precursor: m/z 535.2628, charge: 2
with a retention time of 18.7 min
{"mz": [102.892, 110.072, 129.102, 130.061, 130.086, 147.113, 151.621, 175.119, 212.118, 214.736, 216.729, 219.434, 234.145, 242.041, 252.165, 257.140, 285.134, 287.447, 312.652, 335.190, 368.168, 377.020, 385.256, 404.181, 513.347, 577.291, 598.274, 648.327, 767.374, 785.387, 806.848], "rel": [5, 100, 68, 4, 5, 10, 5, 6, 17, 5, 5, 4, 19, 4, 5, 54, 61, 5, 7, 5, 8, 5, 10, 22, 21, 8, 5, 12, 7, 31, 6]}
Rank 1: HFHANQTSK
Confidence: 99%
Mass error: +0.9 ppm
Explained intensity: 77%
Bond coverage: 6 of 8
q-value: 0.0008
Peaks accounted for: 147.113 is y1 +K; 234.145 is y2 +S; 335.190 is y3 +T; 577.291 is y5 +NQ; 648.327 is y6 +A; 785.387 is y7 +H; 285.134 is b2 +HF; 368.168 is b6^2+; 129.102 is y1-18; 130.086 is y1-17; 767.374 is y7-18; 404.181 is b3-18; 257.140 is a2; 110.072 is H immonium

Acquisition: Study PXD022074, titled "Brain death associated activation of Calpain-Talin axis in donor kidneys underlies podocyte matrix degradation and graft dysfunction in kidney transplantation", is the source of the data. Sample from Homo sapiens. Experimental condition: run type: fraction series; material: kidney cortex biopsy, pooled; fraction: gel slice 14. The digesting enzyme was trypsin. Instrument: Q Exactive HF.